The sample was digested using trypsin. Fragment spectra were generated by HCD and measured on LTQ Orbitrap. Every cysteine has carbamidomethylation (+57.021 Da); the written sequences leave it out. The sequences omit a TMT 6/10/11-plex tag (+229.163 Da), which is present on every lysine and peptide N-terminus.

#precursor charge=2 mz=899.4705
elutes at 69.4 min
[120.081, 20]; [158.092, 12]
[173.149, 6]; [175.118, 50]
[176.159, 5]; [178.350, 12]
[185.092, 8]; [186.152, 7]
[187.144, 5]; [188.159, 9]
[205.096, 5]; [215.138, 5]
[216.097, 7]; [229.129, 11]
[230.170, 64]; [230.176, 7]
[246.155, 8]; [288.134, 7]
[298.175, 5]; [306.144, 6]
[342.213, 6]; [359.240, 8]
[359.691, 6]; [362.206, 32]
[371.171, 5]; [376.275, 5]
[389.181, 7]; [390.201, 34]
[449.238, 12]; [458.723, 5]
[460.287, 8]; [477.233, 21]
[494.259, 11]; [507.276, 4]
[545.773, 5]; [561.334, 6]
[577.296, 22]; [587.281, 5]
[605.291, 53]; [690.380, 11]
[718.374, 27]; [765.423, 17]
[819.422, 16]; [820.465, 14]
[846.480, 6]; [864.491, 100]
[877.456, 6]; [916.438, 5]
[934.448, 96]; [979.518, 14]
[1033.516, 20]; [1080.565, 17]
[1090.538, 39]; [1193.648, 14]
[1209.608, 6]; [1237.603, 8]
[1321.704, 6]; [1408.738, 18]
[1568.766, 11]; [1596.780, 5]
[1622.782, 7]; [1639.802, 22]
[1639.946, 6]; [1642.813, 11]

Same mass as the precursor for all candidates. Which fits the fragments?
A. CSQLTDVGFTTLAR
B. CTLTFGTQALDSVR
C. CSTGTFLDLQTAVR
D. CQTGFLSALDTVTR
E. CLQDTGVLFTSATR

Candidate A.

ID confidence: confident
Ion assignments: y1+ +R at 175.118, y2+ +A at 246.155, y3+ +L at 359.240, y4+ +T at 460.287, y5+ +T at 561.334, y7+ +GF at 765.423, y8+ +V at 864.491, y9+ +D at 979.518, y10+ +T at 1080.565, y11+ +L at 1193.648, y12+ +Q at 1321.704, y13+ +S at 1408.738, b1+ +C at 390.201, b2+ +S at 477.233, b3+ +Q at 605.291, b4+ +L at 718.374, b5+ +T at 819.422, b6+ +D at 934.448, b7+ +V at 1033.516, b8+ +G at 1090.538, b9+ +F at 1237.603, y1-NH3+ at 158.092, y2-NH3+ at 229.129, y3-NH3+ at 342.213, y8-H2O+ at 846.480, b3-H2O+ at 587.281, b6-H2O+ at 916.438, a1+ at 362.206, a2+ at 449.238, a3+ at 577.296, a4+ at 690.380, a9+ at 1209.608, internal LT-CO at 187.144, internal GF at 205.096, internal LT at 215.138, internal SQ at 216.097, internal GFT-H2O at 288.134, internal GFT at 306.144, imm F at 120.081, tag ion at 230.170